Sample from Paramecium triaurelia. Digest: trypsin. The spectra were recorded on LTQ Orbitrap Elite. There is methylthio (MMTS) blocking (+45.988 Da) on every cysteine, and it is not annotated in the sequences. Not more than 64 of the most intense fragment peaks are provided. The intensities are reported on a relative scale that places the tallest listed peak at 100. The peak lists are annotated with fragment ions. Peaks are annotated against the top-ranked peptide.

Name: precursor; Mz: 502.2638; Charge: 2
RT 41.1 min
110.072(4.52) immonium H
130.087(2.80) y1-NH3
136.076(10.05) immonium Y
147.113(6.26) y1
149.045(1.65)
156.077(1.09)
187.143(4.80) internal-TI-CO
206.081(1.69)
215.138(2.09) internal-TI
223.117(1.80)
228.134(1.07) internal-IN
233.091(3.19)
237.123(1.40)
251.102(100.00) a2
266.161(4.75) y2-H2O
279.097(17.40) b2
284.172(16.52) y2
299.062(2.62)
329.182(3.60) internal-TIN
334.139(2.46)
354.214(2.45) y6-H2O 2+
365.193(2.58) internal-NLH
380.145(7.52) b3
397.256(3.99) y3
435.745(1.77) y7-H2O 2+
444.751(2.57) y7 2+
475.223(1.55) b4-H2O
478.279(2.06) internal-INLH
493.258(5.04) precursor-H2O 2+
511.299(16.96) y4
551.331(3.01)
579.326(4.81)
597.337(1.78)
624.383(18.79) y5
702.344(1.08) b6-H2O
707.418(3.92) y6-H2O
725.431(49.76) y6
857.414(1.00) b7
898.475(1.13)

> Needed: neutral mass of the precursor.
1002.513 Da, obtained as 2 × (m/z − 1.00728).

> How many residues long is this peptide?
Residues: 8.

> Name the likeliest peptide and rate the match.
DYTINLHK
Match confidence: near certain, 99%

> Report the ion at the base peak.
m/z 251.102 represents a2, namely the first 2 residues (DY), charge 1+, minus CO.

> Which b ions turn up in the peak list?
b2, b3 and b7.

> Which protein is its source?
60S ribosomal protein L31 (POCTA_138.1.T0250313, A0A8S1TJH6, Paramecium octaurelia), residues 18 to 25 (shared; other genes: 12).